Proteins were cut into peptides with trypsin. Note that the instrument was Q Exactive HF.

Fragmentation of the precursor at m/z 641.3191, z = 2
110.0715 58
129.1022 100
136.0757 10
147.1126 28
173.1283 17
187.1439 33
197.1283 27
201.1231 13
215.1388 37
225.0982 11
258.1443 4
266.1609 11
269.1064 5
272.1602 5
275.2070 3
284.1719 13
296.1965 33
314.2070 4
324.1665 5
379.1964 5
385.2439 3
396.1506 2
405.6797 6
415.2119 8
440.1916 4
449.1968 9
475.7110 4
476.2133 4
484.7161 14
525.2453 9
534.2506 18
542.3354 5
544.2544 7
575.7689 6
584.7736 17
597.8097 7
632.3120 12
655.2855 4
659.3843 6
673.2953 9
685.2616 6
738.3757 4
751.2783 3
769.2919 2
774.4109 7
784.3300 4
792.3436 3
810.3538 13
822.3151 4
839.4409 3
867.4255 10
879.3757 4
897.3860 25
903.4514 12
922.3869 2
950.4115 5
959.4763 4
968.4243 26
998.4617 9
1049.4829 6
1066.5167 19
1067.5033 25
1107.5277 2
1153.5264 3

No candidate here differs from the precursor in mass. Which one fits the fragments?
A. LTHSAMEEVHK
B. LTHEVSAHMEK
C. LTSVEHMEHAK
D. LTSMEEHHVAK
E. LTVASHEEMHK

The answer is E.

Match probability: 99%
Marked peaks: 110.0715 [imm(H)], 129.1022 [y1-H2O], 147.1126 [y1], 173.1283 [int TV-CO], 187.1439 [a2], 197.1283 [b2-H2O], 201.1231 [int TV], 215.1388 [b2], 225.0982 [int SH], 258.1443 [int VAS], 266.1609 [y2-H2O], 269.1064 [int MH], 272.1602 [int TVA], 284.1719 [y2], 296.1965 [b3-H2O], 314.2070 [b3], 385.2439 [b4], 396.1506 [int HEE], 405.6797 [y6^2+], 415.2119 [y3], 440.1916 [y7-H2O^2+], 449.1968 [y7^2+], 475.7110 [y8-H2O^2+], 476.2133 [y8-H2O^2+ 13C], 484.7161 [y8^2+], 525.2453 [y9-H2O^2+], 534.2506 [y9^2+], 544.2544 [y4], 575.7689 [y10-H2O^2+], 584.7736 [y10^2+], 632.3120 [parent-H2O^2+], 655.2855 [y5-H2O], 673.2953 [y5], 738.3757 [b7], 792.3436 [y6-H2O], 810.3538 [y6], 867.4255 [b8], 879.3757 [y7-H2O], 897.3860 [y7], 950.4115 [y8-H2O], 968.4243 [y8], 998.4617 [b9], 1049.4829 [y9-H2O]